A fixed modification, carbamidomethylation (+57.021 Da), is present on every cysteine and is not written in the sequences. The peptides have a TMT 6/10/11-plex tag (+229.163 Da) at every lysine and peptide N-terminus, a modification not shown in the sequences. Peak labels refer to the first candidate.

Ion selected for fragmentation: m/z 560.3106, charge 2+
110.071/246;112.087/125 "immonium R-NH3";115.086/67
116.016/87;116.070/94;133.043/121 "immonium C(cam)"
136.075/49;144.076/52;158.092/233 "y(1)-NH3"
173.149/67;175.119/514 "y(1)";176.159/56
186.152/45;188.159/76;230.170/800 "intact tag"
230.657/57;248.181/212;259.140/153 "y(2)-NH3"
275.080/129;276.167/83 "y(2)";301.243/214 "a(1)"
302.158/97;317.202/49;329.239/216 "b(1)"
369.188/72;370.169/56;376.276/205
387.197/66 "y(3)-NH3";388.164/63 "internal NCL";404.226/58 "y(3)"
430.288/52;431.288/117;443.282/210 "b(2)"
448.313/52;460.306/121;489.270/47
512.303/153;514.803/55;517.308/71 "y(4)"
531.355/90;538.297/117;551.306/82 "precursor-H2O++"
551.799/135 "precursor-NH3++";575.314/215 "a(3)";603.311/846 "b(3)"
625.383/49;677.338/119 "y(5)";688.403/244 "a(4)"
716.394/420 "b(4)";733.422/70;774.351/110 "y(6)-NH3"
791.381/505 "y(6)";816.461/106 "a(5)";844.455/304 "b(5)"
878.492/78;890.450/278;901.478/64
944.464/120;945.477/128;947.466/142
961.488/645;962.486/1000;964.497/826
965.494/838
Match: VNCLQTR
Reliability: 99%
Modified residues: only the fixed ones
Precursor mass error: -0.2 ppm
Matched intensity: 47%
Bond coverage: 6 of 6
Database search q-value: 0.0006
Species: Homo sapiens
Observed mass: 1118.607 Da

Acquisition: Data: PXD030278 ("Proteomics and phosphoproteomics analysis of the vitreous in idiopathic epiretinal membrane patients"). Sample origin: Homo sapiens. Recorded for this sample: material: vitreous humor. Protease used: trypsin. Precursors were fragmented using HCD; instrument: Orbitrap Exploris 480.